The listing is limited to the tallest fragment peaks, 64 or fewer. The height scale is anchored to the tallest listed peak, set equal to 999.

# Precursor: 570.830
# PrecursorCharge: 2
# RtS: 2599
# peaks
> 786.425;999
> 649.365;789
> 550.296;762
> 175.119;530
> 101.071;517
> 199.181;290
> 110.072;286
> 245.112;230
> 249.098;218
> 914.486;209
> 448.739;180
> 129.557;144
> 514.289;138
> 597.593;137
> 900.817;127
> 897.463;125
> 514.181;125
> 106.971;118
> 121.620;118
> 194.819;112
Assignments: Q immonium at 101.071 | H immonium at 110.072 | y1+ at 175.119 | a2+ at 199.181 | y7-H2O++ at 448.739 | y8++ at 514.289 | y4+ at 550.296 | y5+ at 649.365 | y6+ at 786.425 | y7-NH3+ at 897.463 | y7+ at 914.486
Best match: ILQHVFIDR, 99%
Modifications: none
Elemental formula: C53H85N15O13
Backbone bonds with an ion: 6 of 8
Protein: Aspartate phosphatase (BKP66_05930, A0AAP7TB99)
Residues: 296-304
Species: Bacillus amyloliquefaciens
Observed mass: 1139.645 Da
Order taken from the database: F6-D8

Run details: The sample under study is from Bacillus amyloliquefaciens. Conditions of this sample: strain: Ba168 (CGMCC 6462); material: culture supernatant proteins; medium: inorganic nitrogen medium (glucose, ammonium sulfate); time: 72 h; extract: ammonium sulfate precipitate, tryptic digest. Proteins were cut into peptides with trypsin. Acquired on Q Exactive.